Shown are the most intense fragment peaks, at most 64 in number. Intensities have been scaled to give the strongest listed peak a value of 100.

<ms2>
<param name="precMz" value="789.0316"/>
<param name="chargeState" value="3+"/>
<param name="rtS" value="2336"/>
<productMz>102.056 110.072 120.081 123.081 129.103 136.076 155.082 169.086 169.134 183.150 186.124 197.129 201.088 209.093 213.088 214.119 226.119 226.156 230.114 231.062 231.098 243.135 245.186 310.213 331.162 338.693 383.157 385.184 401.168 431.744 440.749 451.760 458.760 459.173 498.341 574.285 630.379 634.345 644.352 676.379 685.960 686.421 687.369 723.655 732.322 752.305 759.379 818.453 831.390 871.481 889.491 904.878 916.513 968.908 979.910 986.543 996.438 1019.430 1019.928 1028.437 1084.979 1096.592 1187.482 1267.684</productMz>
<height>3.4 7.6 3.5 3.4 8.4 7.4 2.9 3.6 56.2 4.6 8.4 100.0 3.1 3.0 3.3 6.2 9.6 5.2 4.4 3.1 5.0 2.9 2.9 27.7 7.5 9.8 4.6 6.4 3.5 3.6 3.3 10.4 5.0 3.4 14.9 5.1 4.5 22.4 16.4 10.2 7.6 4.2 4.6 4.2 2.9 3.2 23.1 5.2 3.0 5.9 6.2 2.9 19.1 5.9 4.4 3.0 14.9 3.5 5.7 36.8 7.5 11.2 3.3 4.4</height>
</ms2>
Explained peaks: y3 385.18; y6 752.31; y10 1187.48; y17^2 979.91; y18^2 1028.44; y18^3 685.96; y19^2 1084.98; y19^3 723.66; b2 197.13; b3 310.21; y1-18 102.06; y2-18 230.11; y2-17 231.10; y18-64^2 996.44; y18-18^2 1019.43; y18-17^2 1019.93; a2 169.13; int(PG) 155.08; int(PGA) 226.12; immonium H 110.07; immonium Y 136.08
Leading candidate: PVLPGAYQQSHSQGYGYM[+15.9949]HQT [90%]
Formula: C104H149N29O33S
From protein: LIM zinc-binding domain-containing Nebulette (Nebl, Q9DC07)
Protein positions: 178-198
Precursor neutral mass: 2364.073 Da
Order not shown by the fragments: P1-V2, G5-H11, S12-Y15, G16-M18, H19-T21

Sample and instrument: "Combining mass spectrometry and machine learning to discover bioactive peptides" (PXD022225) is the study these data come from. The sample under study is from Mus musculus. Recorded for this sample: material: brain; strain: C57BL/KS; genotype: Lepr db/+; health: lean control; time: age 15 weeks. No protease digestion was performed before the peptides were measured. The technique used to fragment the peptides was HCD.